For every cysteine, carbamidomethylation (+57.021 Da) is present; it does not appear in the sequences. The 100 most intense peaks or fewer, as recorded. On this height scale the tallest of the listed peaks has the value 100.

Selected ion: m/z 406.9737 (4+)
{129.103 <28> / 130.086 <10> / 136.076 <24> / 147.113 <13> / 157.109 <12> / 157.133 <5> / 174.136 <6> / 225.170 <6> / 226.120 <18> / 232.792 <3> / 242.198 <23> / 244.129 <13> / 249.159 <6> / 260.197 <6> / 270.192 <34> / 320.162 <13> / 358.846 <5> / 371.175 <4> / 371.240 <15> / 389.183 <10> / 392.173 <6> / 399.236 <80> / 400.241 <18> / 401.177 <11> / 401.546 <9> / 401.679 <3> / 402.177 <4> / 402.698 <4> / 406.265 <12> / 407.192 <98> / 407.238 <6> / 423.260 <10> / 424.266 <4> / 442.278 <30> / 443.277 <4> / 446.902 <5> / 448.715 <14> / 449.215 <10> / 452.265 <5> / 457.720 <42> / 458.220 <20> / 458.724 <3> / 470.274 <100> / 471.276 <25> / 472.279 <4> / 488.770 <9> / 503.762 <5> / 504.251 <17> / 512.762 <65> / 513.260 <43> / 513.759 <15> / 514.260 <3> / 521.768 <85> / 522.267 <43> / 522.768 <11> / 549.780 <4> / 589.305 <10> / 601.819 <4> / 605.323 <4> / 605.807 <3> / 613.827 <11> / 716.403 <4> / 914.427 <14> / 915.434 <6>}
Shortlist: {"RIEAIPQIDKYLK with a calcium ion in place of two protons (+37.947 Da); the site is not settled": "strong, 90%"}
Taxon: Schistosoma japonicum
Measured neutral mass: 1623.866 Da
Peak assignments: [(129.103, "y_1-H2O"), (130.086, "y_1-NH3"), (136.076, "Y immonium"), (147.113, "y_1"), (226.120, "internal PQ"), (242.198, "a_2"), (260.197, "y_2"), (270.192, "b_2"), (371.240, "a_3"), (399.236, "b_3"), (400.241, "b_3 iso1"), (401.546, "b_10 3+"), (423.260, "y_3"), (424.266, "y_3 iso1"), (442.278, "a_4"), (443.277, "a_4 iso1"), (452.265, "b_4-H2O"), (470.274, "b_4"), (471.276, "b_4 iso1"), (472.279, "b_4 iso2"), (512.762, "y_8-H2O 2+"), (513.260, "y_8-H2O 2+ iso1"), (513.759, "y_8-H2O 2+ iso2"), (514.260, "y_8-H2O 2+ iso3"), (521.768, "y_8 2+"), (522.267, "y_8 2+ iso1"), (522.768, "y_8 2+ iso2"), (601.819, "b_10 2+"), (613.827, "y_10 2+")]

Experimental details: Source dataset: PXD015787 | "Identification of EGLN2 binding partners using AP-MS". Organism: Homo sapiens. Sample details: material: cell lysate GST pull-down; extract: GST affinity purification, tryptic peptides. Proteins were proteolysed with trypsin. Instrument used: Q Exactive. Fragmentation used: HCD.